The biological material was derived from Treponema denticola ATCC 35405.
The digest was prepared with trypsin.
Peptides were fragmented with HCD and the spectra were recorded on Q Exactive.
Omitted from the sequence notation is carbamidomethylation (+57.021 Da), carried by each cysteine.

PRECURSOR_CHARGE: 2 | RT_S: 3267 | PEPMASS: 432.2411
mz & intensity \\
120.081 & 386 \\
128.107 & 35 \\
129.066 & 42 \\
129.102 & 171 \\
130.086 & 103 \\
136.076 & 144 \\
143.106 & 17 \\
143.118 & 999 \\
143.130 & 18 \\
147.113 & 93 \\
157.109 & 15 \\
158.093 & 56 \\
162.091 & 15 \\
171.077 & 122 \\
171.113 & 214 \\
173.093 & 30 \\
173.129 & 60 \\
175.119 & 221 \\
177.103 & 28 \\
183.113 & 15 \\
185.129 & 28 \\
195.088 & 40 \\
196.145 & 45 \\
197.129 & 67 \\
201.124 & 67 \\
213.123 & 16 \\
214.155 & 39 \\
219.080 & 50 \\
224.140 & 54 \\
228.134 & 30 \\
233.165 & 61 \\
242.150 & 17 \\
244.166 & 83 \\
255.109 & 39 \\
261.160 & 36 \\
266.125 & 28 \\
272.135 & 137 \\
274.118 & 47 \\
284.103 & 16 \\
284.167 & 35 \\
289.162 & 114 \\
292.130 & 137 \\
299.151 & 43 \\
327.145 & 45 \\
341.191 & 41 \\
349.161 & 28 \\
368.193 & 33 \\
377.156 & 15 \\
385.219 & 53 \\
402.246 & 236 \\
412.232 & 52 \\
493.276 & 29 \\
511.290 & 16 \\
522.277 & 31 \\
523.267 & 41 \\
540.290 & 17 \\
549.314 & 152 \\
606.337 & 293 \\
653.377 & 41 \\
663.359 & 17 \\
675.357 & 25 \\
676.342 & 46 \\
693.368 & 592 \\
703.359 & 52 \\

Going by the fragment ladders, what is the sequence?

Precursor at m/z 432.2411 and 2+, hence neutral mass 862.468 Da.

y series, C-terminal residue first, counted from water plus a proton (19.018):
y1 175.119: +156.101 = R
y2 289.162: +114.043 = N
y3 402.246: +113.084 = L/I
y4 549.314: +147.068 = F
y5 606.337: +57.023 = G
y6 693.368: +87.031 = S
Going from the last y ion to the whole peptide (MH+): 170.11 = a gap that fits A + V, or G + L/I (order open)

From these steps alone: <gap 170.11>SGFLNR. Leu and Ile weigh the same, so both are written L.

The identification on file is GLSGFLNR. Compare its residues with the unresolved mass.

The gap of 170.11 is GL, calculated 170.106.
Whole peptide: calculated 862.466 Da, measured 862.468.

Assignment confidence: 99%
Peaks accounted for:
* 120.081 = imm. F
* 143.118 = a2
* 157.109 = y1-H2O
* 158.093 = y1-NH3
* 171.113 = b2
* 173.129 = internal-LS-CO
* 175.119 = y1
* 183.113 = internal-LS-H2O
* 201.124 = internal-LS
* 228.134 = internal-LN
* 233.165 = internal-FL-CO
* 261.160 = internal-FL
* 272.135 = y2-NH3
* 274.118 = internal-SGF-H2O
* 289.162 = y2
* 292.130 = internal-SGF
* 385.219 = y3-NH3
* 402.246 = y3
* 549.314 = y4
* 606.337 = y5
* 675.357 = y6-H2O
* 676.342 = y6-NH3
* 693.368 = y6